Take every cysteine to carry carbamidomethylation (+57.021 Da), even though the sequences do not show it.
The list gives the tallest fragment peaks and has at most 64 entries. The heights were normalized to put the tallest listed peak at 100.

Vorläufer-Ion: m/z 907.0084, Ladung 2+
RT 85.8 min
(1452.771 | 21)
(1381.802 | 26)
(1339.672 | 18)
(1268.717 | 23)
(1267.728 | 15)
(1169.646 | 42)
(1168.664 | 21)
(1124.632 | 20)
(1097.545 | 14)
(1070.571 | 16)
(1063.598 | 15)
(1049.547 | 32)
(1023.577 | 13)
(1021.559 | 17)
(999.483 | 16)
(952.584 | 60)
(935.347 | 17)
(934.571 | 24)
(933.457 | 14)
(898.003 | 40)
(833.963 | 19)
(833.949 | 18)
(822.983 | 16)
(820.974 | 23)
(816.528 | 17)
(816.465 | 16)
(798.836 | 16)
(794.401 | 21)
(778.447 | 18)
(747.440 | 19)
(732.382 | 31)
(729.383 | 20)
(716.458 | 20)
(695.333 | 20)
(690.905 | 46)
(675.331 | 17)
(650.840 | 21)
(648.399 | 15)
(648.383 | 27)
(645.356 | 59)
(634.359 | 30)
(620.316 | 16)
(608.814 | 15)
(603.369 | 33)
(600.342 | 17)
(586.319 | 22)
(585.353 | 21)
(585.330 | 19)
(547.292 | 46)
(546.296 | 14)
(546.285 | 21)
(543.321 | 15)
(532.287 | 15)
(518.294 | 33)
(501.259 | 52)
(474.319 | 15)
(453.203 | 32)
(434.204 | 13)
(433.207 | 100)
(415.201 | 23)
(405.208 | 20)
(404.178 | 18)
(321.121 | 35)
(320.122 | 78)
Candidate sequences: {"GDFLLVSEHVIELLTK": "99%"}
Modified residues: none
Formula: C84H137N19O25
Calculated mass: 1812.0033 Da
Bond coverage: 12 of 15
From protein: Unconventional myosin-Ia (MYO1A, Q9UBC5)
Order not shown by the fragments: G1-D2, H9-V10, L14-T15
Ion assignments:
320.12,b3
415.20,b4-H2O
433.21,b4
518.29,a5
546.30,b5
585.35,y5-H2O
603.37,y5
634.36,y11++
645.36,b6
690.91,y12++
716.46,y6
732.38,b7
747.44,y13++
820.97,y14++
833.96,b15++
898.00,prec-H2O++
934.57,y8-H2O
952.58,y8
1063.60,y9-H2O
1097.55,b10
1168.66,y10
1267.73,y11
1339.67,b12
1452.77,b13

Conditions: The biological material was derived from Homo sapiens. Recorded for this sample: material: esophagogastric junction tissue. Proteolysis was carried out with trypsin. Measured on autoflex.